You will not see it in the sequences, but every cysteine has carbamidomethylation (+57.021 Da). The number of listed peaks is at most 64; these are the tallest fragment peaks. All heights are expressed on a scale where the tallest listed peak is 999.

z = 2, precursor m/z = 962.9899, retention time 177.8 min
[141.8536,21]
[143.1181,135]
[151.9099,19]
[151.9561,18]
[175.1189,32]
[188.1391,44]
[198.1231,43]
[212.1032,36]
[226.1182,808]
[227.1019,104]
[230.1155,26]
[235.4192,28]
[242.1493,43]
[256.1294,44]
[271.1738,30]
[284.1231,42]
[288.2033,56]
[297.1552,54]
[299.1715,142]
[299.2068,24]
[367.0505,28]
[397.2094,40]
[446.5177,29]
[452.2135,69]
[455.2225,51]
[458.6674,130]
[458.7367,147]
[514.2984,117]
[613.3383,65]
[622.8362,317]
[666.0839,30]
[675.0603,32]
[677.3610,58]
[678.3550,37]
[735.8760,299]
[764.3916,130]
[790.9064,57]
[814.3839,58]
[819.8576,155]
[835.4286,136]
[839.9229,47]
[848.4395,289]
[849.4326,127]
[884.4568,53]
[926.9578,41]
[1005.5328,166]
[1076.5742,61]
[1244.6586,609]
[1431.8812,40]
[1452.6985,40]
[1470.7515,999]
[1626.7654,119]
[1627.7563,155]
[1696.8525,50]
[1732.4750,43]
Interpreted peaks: 175.1189: y1+, 198.1231: int(PQ-CO), 212.1032: b3-H2O+, 226.1182: int(PQ), 227.1019: int(PE), 230.1155: b3+, 242.1493: int(AGL), 271.1738: y2-NH3+, 288.2033: y2+, 297.1552: int(APQ), 452.2135: int(PQPE), 455.2225: b5+, 514.2984: y4+, 622.8362: y12++, 677.3610: y5+, 678.3550: y13-H2O++, 735.8760: y14++, 764.3916: y6+, 790.9064: y15-H2O++, 835.4286: y7+, 839.9229: y16-NH3++, 848.4395: y16++, 1005.5328: y9+, 1076.5742: y10+, 1244.6586: y12+, 1470.7515: y14+
Best candidate: SAAPQPEPAAGLASYPELR
Probability: 0.99
Other possibilities: none
Modifications: none
Chemical formula: C85H133N23O28
Mass error: -2.0 ppm
Intensity explained: 71%
Bond coverage: 11 of 18
From protein: Cartilage-associated protein (CRTAP, O75718)
Protein positions: 89-107
Organism: Homo sapiens
Precursor neutral mass: 1923.965 Da
Order taken from the database: S1-A3, P4-Q5, P6-E7, P8-A9, G11-L12, P16-E17

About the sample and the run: This sample is of Homo sapiens origin. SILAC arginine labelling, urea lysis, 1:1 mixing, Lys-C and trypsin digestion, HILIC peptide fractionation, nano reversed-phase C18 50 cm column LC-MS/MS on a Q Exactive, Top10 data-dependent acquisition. Recorded for this sample: strain: U2OS; material: whole cell lysate; method: SILAC (light vs heavy arginine), Q Exactive Top10 DDA. Note that fragmentation was by HCD.